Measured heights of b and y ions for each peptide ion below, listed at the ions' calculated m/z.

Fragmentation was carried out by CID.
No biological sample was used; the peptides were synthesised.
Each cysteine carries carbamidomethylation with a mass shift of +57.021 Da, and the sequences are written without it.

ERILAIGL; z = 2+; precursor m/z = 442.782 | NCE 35
132.102;6 "y1+"
189.123;63 "y2+"
286.151;2 "b2+"
302.207;20 "y3+"
348.724;2 "b6++"
373.245;12 "y4+"
377.235;12 "b7++"
399.235;2 "b3+"
486.329;2 "y5+"
512.319;16 "b4+"
583.356;25 "b5+"
599.413;3 "y6+"
696.440;100 "b6+"
753.462;24 "b7+"

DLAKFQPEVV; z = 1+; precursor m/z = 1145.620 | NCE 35
428.250;3 "b4+"
443.250;6 "y4+"
571.309;5 "y5+"
575.319;13 "b5+"
703.377;60 "b6+"
718.377;3 "y6+"
800.430;10 "b7+"
846.472;12 "y7+"
917.509;11 "y8+"
929.473;13 "b8+"
1028.541;100 "b9+"
1030.593;19 "y9+"

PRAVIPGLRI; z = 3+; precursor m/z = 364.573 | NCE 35
212.637;1 "b4++"
269.179;30 "b5++"
278.184;100 "y5++"
317.705;6 "b6++"
334.726;1 "y6++"
346.216;1 "b7++"
424.267;15 "b4+"
458.309;6 "y4+"
537.351;45 "b5+"
555.361;31 "y5+"

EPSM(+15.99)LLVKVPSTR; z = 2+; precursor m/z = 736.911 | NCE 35
460.251;91 "y4+"
461.170;18 "b4+"
555.815;27 "b10++"
559.320;45 "y5+"
623.863;27 "y11++"
672.389;100 "y12++"
687.338;64 "b6+"
786.407;45 "b7+"
899.567;18 "y8+"
1013.570;27 "b9+"
1110.623;18 "b10+"